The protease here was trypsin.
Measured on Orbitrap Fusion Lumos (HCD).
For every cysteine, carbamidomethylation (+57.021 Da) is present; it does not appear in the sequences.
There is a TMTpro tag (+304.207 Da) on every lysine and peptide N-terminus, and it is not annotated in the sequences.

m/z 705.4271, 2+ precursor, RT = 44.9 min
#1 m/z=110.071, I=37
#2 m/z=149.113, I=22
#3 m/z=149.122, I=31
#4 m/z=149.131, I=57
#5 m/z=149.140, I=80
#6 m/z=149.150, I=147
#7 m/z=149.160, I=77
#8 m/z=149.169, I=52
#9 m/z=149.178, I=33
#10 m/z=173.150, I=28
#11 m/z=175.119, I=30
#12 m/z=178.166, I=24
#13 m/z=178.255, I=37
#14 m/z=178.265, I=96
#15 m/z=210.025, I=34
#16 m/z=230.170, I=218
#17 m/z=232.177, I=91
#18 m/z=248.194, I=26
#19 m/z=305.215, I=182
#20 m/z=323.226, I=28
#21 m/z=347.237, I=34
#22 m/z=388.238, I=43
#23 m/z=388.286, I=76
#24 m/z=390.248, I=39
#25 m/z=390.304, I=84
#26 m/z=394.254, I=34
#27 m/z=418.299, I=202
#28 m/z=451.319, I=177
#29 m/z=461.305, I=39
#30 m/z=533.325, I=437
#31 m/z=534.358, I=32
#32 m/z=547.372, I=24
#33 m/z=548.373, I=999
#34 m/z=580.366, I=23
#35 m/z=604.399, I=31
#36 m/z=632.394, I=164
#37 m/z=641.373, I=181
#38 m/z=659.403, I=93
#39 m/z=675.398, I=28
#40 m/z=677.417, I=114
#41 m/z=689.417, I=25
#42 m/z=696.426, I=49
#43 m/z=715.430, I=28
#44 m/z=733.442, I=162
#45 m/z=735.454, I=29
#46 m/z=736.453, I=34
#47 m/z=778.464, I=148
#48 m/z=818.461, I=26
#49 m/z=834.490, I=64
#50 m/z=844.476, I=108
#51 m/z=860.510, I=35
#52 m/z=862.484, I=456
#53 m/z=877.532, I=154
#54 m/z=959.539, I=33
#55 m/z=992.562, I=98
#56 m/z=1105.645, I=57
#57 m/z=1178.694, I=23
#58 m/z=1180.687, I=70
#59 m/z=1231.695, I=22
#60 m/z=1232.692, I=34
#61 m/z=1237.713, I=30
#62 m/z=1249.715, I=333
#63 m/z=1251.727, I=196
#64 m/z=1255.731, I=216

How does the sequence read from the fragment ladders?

The uncharged mass of the precursor at m/z 705.4271 (2+) is 1408.840 Da.

y-ion series, C-terminus onward, starting at 19.018 (water plus a proton):
y1 451.319: +432.301 = K(+304.21)
y2 548.373: +97.054 = P
y3 677.417: +129.044 = E
y4 778.464: +101.047 = T
y5 877.532: +99.068 = V
y6 992.562: +115.030 = D
From the last y ion to the intact peptide (MH+): 417.28 = L/I with the terminal +304.21

Start at 1.007 (a proton) and follow the b series from the N-terminus:
b1 418.299: +417.292 = L/I with the terminal +304.21
b2 533.325: +115.026 = D
b3 632.394: +99.069 = V
b4 733.442: +101.048 = T
b5 862.484: +129.042 = E
b6 959.539: +97.055 = P
From the final b ion to the whole peptide (MH+ minus water): 432.30 = K(+304.21)

With a calculated mass of 1408.842 Da, LDVTEPK is the matched peptide. Caveat: nothing in these steps tells L from I.

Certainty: 99%
Matched peaks: y2 at 548.373; b5 at 862.484; b2 at 533.325; b1 at 418.299; intact tag at 305.215; y1 at 451.319; b3 at 632.394; b4 at 733.442; y5 at 877.532; y4 at 778.464; y3 at 677.417; b5-H2O at 844.476; y6 at 992.562; y3-H2O at 659.403; a1 at 390.304; a5 at 834.490; precursor-H2O 2+ at 696.426; y5-NH3 at 860.510; b6 at 959.539; a3 at 604.399; b4-H2O at 715.430